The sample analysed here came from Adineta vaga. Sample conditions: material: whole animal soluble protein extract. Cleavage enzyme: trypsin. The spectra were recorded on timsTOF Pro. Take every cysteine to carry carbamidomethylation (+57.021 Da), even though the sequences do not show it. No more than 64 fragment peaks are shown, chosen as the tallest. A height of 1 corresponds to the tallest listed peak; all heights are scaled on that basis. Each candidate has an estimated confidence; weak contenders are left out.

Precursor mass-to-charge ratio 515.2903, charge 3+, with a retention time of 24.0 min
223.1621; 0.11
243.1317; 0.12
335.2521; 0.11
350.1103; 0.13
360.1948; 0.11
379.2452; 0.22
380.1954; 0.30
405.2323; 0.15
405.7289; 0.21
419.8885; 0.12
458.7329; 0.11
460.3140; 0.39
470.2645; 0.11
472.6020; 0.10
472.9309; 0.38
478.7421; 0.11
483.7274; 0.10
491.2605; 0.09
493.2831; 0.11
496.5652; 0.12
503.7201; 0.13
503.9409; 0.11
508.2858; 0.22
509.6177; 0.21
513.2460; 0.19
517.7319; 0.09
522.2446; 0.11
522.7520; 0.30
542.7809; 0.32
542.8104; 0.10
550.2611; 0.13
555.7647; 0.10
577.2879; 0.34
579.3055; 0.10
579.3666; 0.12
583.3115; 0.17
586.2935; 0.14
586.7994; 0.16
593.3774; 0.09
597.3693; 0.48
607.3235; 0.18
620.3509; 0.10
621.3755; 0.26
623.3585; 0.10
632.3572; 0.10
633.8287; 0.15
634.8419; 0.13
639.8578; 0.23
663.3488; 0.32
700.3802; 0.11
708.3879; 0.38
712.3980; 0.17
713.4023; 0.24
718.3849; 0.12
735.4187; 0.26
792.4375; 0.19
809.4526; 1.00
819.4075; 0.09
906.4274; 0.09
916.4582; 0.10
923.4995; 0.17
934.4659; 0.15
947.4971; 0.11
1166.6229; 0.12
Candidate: KHLEINPDHSIIK (0.99)
Chemical formula: C69H114N20O20; Calculated mass: 1542.8518 Da; Explained intensity: 60%; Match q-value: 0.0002
Peak labels:
223.1621; 0.11 none
243.1317; 0.12 none
335.2521; 0.11 none
350.1103; 0.13 none
360.1948; 0.11 none
379.2452; 0.22 b3
380.1954; 0.30 int(HLE)
405.2323; 0.15 y7^2+
405.7289; 0.21 none
419.8885; 0.12 none
458.7329; 0.11 none
460.3140; 0.39 y4
470.2645; 0.11 int(LEIN)
472.6020; 0.10 none
472.9309; 0.38 none
478.7421; 0.11 none
483.7274; 0.10 none
491.2605; 0.09 b4-NH3
493.2831; 0.11 none
496.5652; 0.12 none
503.7201; 0.13 none
503.9409; 0.11 none
508.2858; 0.22 b4
509.6177; 0.21 precursor-NH3^3+
513.2460; 0.19 none
517.7319; 0.09 none
522.2446; 0.11 none
522.7520; 0.30 none
542.7809; 0.32 b9^2+
542.8104; 0.10 none
550.2611; 0.13 int(PDHSI)
555.7647; 0.10 none
577.2879; 0.34 b10-H2O^2+
579.3055; 0.10 none
579.3666; 0.12 y5-H2O
583.3115; 0.17 y10^2+
586.2935; 0.14 b10^2+
586.7994; 0.16 b10^2+ M+1
593.3774; 0.09 a5
597.3693; 0.48 y5
607.3235; 0.18 none
620.3509; 0.10 none
621.3755; 0.26 b5
623.3585; 0.10 none
632.3572; 0.10 none
633.8287; 0.15 b11-H2O^2+
634.8419; 0.13 none
639.8578; 0.23 y11^2+
663.3488; 0.32 int(PDHSII)
700.3802; 0.11 none
708.3879; 0.38 y12^2+
712.3980; 0.17 y6
713.4023; 0.24 none
718.3849; 0.12 b6-NH3
735.4187; 0.26 b6
792.4375; 0.19 y7-NH3
809.4526; 1.00 y7
819.4075; 0.09 none
906.4274; 0.09 none
916.4582; 0.10 none
923.4995; 0.17 y8
934.4659; 0.15 none
947.4971; 0.11 b8
1166.6229; 0.12 none